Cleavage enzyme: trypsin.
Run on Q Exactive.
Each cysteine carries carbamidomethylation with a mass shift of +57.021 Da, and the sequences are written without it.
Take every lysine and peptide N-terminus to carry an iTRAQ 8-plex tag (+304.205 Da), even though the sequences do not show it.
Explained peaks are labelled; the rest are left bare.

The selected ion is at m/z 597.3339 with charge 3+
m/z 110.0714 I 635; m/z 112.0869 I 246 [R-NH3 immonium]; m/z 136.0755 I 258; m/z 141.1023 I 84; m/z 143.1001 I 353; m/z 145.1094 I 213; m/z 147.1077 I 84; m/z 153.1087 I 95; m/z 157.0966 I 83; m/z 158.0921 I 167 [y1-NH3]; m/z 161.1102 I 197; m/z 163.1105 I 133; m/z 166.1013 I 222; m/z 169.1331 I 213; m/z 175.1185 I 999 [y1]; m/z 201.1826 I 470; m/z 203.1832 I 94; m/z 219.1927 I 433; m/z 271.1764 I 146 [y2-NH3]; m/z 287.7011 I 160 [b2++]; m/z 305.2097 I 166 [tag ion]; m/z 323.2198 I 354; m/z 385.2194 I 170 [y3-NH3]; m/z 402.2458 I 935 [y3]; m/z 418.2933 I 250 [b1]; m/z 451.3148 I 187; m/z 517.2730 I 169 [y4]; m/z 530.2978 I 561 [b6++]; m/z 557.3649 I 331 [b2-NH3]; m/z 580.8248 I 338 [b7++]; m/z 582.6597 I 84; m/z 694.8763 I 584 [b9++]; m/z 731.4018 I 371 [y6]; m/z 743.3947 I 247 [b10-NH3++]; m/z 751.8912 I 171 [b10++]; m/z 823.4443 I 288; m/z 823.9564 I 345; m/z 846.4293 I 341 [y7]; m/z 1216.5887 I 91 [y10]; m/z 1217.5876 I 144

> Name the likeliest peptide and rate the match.
1. IRPCIDTIDNLR - 99%